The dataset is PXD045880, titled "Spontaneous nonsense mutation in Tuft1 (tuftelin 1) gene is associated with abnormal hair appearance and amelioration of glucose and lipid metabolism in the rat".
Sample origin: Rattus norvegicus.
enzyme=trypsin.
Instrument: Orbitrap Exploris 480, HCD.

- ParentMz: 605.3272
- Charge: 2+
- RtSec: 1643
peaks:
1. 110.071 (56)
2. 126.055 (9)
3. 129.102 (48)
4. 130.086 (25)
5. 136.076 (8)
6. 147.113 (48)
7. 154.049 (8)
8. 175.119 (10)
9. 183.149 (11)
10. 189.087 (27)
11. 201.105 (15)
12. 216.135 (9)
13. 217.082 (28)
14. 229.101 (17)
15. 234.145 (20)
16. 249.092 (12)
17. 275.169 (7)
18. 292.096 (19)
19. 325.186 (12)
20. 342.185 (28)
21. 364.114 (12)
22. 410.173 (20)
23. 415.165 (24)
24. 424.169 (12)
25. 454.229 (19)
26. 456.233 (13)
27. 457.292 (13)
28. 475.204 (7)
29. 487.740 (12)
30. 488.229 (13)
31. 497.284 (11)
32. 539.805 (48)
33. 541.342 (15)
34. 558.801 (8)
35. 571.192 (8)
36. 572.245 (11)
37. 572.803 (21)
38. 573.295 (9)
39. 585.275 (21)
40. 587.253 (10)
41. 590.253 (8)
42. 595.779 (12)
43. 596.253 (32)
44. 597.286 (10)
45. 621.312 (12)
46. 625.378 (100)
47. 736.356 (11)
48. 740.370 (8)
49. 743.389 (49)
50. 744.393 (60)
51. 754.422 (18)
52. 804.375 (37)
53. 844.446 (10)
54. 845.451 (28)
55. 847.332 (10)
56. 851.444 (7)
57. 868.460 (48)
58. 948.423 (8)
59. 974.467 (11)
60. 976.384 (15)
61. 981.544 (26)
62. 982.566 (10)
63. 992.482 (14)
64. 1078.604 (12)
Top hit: MPINEPAPGRK
Est. probability: 99%
Lower-ranked matches: none
Mods: none
Elemental formula: C52H88N16O15S
Precursor error: +5.2 ppm
Intensity explained: 40%
Bonds covered: 7 of 10
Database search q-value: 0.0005
From protein: 4-hydroxyphenylpyruvate dioxygenase (Hpd, P32755)
Position in protein: 238-248
Peak assignments: 129.102 y1-H2O | 130.086 y1-NH3 | 147.113 y1 | 201.105 a2 | 229.101 b2 | 325.186 int. PIN | 342.185 b3 | 454.229 int. PINE | 456.233 b4 | 457.292 y4 | 539.805 y10²⁺ | 585.275 b5 | 625.378 y6 | 754.422 y7 | 851.444 y8-NH3 | 868.460 y8 | 981.544 y9 | 1078.604 y10